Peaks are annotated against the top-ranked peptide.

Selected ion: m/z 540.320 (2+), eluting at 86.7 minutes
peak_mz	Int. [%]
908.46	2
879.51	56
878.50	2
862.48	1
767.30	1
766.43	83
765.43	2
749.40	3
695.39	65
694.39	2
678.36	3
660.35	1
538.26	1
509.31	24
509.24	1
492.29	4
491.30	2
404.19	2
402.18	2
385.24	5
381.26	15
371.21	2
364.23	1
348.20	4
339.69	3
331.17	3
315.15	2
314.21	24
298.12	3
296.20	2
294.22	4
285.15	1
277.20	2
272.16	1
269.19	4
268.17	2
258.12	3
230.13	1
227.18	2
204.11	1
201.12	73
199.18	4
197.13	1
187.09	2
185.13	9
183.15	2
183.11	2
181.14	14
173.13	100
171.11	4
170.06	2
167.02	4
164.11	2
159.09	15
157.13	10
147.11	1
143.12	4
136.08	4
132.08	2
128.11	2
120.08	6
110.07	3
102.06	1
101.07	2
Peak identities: y1 181.14, y2 294.22, y3 381.26, y4 509.31, y5 695.39, y5 2+ 348.20, y6 766.43, y7 879.51, b2 201.12, b3 314.21, b4 385.24, y1-NH3 164.11, y2-NH3 277.20, y3-NH3 364.23, y4-H2O 491.30, y4-NH3 492.29, y5-NH3 678.36, y5-NH3 2+ 339.69, b2-H2O 183.11, b3-H2O 296.20, a2 173.13, internal-LA-CO 157.13, internal-LA 185.13, internal-LL-CO 199.18, internal-LL 227.18, internal-AW-CO 230.13, internal-AW 258.12, internal-WQ 315.15, internal-LAW 371.21, internal-WQS 402.18, immonium Q 101.07, immonium W 159.09
Candidates:
#1 SLLAWQSLR[Label:13C(6)] [0.99]
Modified residues: a heavy SILAC label on R9
Chemical formula: C43[13C]6H80N14O13
Calculated mass: 1078.6231 Da
Intensity explained: 88%
Bonds covered: 7 of 8
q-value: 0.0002
Species: Homo sapiens

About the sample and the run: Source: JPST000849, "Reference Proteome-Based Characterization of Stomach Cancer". This sample is of Homo sapiens origin. Digestion was done with trypsin. How were the spectra acquired? On Q Exactive, using HCD.